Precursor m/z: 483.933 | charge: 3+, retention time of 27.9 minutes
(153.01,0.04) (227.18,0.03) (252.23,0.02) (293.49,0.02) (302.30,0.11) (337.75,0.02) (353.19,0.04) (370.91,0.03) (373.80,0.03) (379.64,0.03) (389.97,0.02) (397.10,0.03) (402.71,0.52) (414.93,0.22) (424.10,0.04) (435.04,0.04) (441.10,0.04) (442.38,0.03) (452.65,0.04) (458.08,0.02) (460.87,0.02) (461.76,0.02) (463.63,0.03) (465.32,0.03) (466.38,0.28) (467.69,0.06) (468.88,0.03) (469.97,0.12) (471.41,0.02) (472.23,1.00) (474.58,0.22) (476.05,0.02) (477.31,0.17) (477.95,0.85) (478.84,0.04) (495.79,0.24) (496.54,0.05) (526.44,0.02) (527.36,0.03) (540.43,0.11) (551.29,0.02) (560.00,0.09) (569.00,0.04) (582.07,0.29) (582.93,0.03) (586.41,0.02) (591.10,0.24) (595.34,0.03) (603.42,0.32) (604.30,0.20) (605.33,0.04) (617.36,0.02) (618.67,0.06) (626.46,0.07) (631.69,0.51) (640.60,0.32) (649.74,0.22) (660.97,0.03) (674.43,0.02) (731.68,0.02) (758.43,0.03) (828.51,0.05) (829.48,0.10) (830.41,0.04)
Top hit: EDSQR[+6.0201]PGAHLTVK[+6.0201] [secure, 99%]
Modified residues: a heavy SILAC label on R5 and a heavy SILAC label on K13; Calculated monoisotopic mass: 1448.7774 Da; Backbone bonds with an ion: 11 of 12; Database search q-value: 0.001; Observed mass: 1448.777 Da; Stretches of unproven order: P6-G7
Fragment annotation: [(153.01, "y1"), (252.23, "y2"), (353.19, "y3"), (466.38, "y4"), (603.42, "y5"), (302.30, "y5^2"), (674.43, "y6"), (828.51, "y8"), (414.93, "y8^2"), (495.79, "y9^2"), (560.00, "y10^2"), (402.71, "y11^3"), (660.97, "y12^2"), (649.74, "b12^2"), (829.48, "b8-18"), (540.43, "b10-18^2"), (591.10, "b11-18^2"), (640.60, "b12-18^2"), (477.95, "prec-18^3")]

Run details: Organism: Homo sapiens. The sample: strain: SiHa; material: cell lysate streptavidin pull-down eluate; time: 24 h after transfection; extract: streptavidin affinity purification; silac mix: SBP-IFITM1 pull-down vs SBP-empty vector pull-down. Digestion protease: trypsin. Fragmentation by CID; spectra measured on LTQ Orbitrap Elite. Fragment m/z values are accurate only to about 0.5.